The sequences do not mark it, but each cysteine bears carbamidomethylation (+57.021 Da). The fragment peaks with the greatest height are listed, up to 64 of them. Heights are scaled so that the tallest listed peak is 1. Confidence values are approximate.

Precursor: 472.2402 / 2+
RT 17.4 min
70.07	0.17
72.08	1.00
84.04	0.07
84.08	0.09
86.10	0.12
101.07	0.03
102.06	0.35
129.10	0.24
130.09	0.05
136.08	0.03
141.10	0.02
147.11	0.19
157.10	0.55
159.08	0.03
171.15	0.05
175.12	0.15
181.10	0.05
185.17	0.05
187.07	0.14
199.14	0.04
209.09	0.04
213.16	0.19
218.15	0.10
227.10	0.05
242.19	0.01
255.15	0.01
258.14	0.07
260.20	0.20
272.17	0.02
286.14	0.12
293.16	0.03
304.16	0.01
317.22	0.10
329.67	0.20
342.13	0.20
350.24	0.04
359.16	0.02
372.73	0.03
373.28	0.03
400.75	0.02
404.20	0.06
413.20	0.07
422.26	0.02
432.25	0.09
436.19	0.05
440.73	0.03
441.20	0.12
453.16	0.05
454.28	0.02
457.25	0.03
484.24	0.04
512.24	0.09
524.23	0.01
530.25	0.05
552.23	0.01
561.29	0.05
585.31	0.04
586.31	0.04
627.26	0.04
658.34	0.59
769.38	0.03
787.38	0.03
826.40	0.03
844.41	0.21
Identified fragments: 70.07: Imm-P | 72.08: Imm-V | 84.04: Imm-E-H2O | 84.08: Imm-K-NH3 | 102.06: Imm-E | 129.10: a2 | 130.09: y1-NH3 | 147.11: y1 | 157.10: b2 | 159.08: internal GE-CO | 187.07: internal GE | 209.09: internal EP-H2O | 218.15: y2 | 227.10: internal EP | 258.14: a3 | 286.14: b3 | 317.22: y3 | 329.67: y6 2+ | 342.13: internal PED | 432.25: y4 | 441.20: internal PEDV | 484.24: a5 | 512.24: b5 | 561.29: y5 | 627.26: b6 | 658.34: y6 | 769.38: y7-H2O | 787.38: y7 | 844.41: y8
Suggested sequence: VGEPEDVAK (very strong)
Chemical formula: C40H66N10O16; Precursor mass error: +0.0 ppm; Intensity explained: 75%; Bond coverage: 8 of 8; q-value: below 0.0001; Organism: Frankia alni; Residues whose order the peaks leave open: none

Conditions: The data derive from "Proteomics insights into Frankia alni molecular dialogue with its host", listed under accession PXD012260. Species: Frankia alni ACN14a. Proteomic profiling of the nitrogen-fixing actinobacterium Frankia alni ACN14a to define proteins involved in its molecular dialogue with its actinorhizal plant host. Recorded for this sample: strain: ACN14a. Enzyme used for proteolysis: trypsin. Acquisition instrument: Q Exactive.